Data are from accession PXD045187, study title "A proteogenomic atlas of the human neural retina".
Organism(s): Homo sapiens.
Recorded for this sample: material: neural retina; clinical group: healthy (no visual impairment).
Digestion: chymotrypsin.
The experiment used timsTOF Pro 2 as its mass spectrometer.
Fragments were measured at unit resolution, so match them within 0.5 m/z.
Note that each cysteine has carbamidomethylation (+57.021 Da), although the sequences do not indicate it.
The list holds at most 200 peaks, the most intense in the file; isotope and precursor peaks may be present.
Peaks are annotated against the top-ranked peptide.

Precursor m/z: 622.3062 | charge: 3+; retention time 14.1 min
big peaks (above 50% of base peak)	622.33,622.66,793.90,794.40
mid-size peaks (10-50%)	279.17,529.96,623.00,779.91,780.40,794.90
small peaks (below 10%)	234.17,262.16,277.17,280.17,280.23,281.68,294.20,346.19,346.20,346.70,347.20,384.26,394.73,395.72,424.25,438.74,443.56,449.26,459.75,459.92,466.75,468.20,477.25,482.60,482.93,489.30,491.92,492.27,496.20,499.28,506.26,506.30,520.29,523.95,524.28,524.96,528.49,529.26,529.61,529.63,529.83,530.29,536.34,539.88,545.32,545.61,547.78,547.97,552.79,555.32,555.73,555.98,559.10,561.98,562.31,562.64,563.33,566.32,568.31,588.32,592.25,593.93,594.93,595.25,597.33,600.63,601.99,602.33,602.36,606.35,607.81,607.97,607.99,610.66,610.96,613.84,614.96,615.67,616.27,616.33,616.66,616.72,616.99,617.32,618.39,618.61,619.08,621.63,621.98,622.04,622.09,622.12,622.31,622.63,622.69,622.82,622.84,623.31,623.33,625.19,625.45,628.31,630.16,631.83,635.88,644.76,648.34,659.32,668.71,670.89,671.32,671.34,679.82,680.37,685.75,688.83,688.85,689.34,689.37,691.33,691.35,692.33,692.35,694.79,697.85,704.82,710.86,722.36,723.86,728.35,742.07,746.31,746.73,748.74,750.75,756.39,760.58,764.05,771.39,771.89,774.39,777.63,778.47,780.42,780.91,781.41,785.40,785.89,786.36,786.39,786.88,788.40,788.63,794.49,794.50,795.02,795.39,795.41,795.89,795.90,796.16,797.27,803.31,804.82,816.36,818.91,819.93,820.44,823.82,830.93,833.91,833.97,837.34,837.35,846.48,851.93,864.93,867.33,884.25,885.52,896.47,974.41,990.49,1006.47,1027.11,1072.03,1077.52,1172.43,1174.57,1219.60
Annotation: 279.17 -> y2; 394.73 -> b7++; 489.30 -> y4; 529.96 -> b15+++; 545.32 -> b5-NH3; 562.31 -> b5; 616.66 -> precursor-H2O+++; 688.83 -> b13++; 691.35 -> b6; 692.33 -> b6 iso1; 786.39 -> y15++; 793.90 -> b15++; 1174.57 -> y11
Proposed sequence: HRPGNEPSSGRNSPLPY (fairly confident, 90%)
Formula: C79H121N27O26; Calculated monoisotopic mass: 1863.8976 Da; Precursor mass error: -0.4 ppm; Matched intensity: 23%; Backbone bonds with an ion: 6 of 16; Neutral mass: 1863.897 Da; Order not shown by the fragments: H1-R2, P3-N5, S8-S13, P14-L15, P16-Y17